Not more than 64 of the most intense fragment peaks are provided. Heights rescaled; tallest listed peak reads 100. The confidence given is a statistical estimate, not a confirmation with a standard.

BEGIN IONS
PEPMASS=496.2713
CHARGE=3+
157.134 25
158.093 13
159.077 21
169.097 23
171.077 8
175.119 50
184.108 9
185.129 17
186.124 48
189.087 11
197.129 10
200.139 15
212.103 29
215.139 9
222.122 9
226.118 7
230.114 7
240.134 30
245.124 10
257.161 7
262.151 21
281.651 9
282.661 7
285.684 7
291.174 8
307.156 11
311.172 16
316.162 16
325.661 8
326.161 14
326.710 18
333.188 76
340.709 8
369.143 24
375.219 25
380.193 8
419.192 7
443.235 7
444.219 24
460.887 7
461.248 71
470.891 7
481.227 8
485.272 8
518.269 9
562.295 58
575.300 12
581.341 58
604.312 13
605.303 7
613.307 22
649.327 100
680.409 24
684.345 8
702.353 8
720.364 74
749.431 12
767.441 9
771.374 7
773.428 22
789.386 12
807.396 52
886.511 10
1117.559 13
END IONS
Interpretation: IAK(cam)PNVSASTQASR
Confidence: more likely than not
Not ruled out: (cam)-IAKPNVSASTQASR (less likely)
Protein match: Serine-protein kinase ATM (ATM, Q13315)
Protein positions: 77-90
Organism: Homo sapiens
Precursor neutral mass: 1485.792 Da
Fragment assignments, assuming the first: 157.13 is a2; 158.09 is y1-NH3; 159.08 is internal SA; 171.08 is internal ST-H2O; 175.12 is y1; 184.11 is internal PN-CO; 185.13 is b2; 189.09 is internal ST; 212.10 is internal PN; 222.12 is y4-H2O++; 230.11 is internal TQ; 245.12 is y2-NH3; 257.16 is internal AK(cam); 262.15 is y2; 281.65 is y5++; 282.66 is b5-NH3++; 291.17 is b5++; 311.17 is internal PNV; 316.16 is y3-NH3; 333.19 is y3; 340.71 is b6++; 375.22 is b7-H2O++; 443.24 is y4-H2O; 444.22 is y4-NH3; 461.25 is y4; 562.30 is y5; 581.34 is b5; 649.33 is y6; 680.41 is b6; 702.35 is y7-H2O; 720.36 is y7; 749.43 is b7-H2O; 767.44 is b7; 789.39 is y8-H2O; 807.40 is y8; 1117.56 is y11

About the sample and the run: The sample comes from Homo sapiens. Conditions of this sample: material: purified recombinant MRN complex with ATM and DNA; strain: Expi293F (expression host); treatment: BS3 crosslinking with 80 bp dsDNA, ATP and ATM; extract: in-gel trypsin digest. Digestion protease: trypsin. Analysis was carried out on Orbitrap Exploris 480. Fragments with a clear isotope pattern were recalculated as singly charged ions.